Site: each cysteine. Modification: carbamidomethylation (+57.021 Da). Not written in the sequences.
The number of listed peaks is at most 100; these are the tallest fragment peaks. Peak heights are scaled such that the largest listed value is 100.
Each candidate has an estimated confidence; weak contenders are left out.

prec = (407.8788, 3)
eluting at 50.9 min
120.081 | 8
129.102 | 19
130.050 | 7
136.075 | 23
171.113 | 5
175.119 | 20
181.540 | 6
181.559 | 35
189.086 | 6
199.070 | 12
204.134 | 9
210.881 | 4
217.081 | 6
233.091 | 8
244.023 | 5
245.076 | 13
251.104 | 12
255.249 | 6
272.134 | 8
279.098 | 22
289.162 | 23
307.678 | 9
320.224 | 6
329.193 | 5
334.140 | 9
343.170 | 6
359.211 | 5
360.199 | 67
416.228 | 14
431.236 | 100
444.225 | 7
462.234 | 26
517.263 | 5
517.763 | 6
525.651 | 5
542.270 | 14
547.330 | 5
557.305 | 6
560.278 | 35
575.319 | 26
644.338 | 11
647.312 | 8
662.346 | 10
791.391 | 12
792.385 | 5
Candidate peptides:
1) KFADLSEAANR: 99%
Molecular formula: C52H84N16O18
Monoisotopic mass: 1220.6149 Da
Share of listed intensity explained: 64%
Backbone bonds with an ion: 7 of 10
Protein: Vimentin (Vim, P20152)
Observed mass: 1220.615 Da
Peptide ends: one end was not made by the enzyme
Order not shown by the fragments: K1-D4
Ions assigned:
* 120.081 = Imm-F
* 175.119 = y1
* 189.086 = int. SE-CO
* 199.070 = int. SE-H2O
* 217.081 = int. SE
* 272.134 = y2-NH3
* 289.162 = y2
* 329.193 = b3-H2O
* 334.140 = int. FAD
* 343.170 = y3-NH3
* 360.199 = y3
* 431.236 = y4
* 444.225 = b4-H2O
* 462.234 = b4
* 542.270 = y5-H2O
* 557.305 = b5-H2O
* 560.278 = y5
* 575.319 = b5
* 644.338 = b6-H2O
* 647.312 = y6
* 662.346 = b6
* 791.391 = b7

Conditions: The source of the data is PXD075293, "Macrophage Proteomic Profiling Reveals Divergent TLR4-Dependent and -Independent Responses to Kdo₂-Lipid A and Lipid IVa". The sample material stems from Mus musculus. Digestion protease: trypsin. Which instrument and fragmentation? LTQ Orbitrap Elite and HCD.